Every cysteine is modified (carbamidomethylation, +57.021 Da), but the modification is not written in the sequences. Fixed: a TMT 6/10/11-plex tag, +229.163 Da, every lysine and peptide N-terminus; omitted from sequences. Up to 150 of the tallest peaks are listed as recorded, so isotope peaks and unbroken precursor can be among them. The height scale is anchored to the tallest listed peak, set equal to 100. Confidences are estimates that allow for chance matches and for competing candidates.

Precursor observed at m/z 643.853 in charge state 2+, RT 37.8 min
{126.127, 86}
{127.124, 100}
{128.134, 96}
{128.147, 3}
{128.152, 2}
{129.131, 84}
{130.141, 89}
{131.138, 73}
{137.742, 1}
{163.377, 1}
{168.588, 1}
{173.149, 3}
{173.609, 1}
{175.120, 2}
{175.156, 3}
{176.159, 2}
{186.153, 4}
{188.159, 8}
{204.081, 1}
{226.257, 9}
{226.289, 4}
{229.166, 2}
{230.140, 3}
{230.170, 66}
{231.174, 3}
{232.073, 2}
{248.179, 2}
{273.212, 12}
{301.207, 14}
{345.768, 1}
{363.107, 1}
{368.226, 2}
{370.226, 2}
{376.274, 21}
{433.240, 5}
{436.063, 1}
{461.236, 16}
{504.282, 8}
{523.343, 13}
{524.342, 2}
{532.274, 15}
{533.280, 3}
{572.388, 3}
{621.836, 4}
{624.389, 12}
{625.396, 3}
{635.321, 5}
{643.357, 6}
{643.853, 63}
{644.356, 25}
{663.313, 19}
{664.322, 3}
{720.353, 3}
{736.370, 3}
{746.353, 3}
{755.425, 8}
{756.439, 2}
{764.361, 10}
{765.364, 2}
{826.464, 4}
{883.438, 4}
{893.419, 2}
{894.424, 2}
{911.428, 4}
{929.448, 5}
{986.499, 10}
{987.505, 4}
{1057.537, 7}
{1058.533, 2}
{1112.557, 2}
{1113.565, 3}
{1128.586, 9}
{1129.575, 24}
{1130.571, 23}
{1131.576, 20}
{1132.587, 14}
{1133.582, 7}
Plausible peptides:
- ACAMTFK	near certain
Molecular formula: C51[13C]8H97N11[15N]2O14S2 | Theoretical neutral mass: 1285.6928 Da | Backbone bonds with an ion: 6 of 6 | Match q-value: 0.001 | From protein: Rabankyrin-5 (ANKFY1, Q9P2R3) | Position in protein: 842-848 | Peptide ends: one end was not made by the enzyme
Peak assignments:
y1: 376.274
y2: 523.343
y3: 624.389
y4: 755.425
y5: 826.464
y6: 986.499
b1: 301.207
b2: 461.236
b3: 532.274
b4: 663.313
b5: 764.361
b6: 911.428
b5-H2O: 746.353
b6-H2O: 893.419
a1: 273.212
a2: 433.240
a3: 504.282
a4: 635.321
a5: 736.370
a6: 883.438
precursor²⁺: 643.853
internal CA-CO: 204.081
internal CA: 232.073
tag ion: 230.170
reporter: 126.127
reporter: 127.124
reporter: 128.134
reporter: 129.131
reporter: 130.141
reporter: 131.138
tag ion isotope: 231.174
y2 isotope: 524.342
b3 isotope: 533.280
y3 isotope: 625.396
precursor²⁺ isotope: 644.356
b4 isotope: 664.322
b5 isotope: 765.364
b6-H2O isotope: 894.424
y6 isotope: 987.505

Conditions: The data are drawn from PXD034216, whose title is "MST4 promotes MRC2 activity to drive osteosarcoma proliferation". This one is from Homo sapiens. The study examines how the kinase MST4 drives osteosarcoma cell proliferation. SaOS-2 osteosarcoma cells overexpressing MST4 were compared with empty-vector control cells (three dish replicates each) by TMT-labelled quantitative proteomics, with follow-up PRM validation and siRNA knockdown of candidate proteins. Cell pellets lysed in SDT buffer, FASP trypsin digestion, TMT 6-plex labelling, high-pH reverse-phase fractionation, nanoLC C18 separation, Orbitrap data-dependent top10 HCD acquisition in positive mode. Experimental condition: strain: SaOS-2; material: osteosarcoma cells; tmt mix: MST4 overexpression and empty vector control, three replicates each. For digestion, trypsin was used. Measured on Orbitrap Fusion (HCD).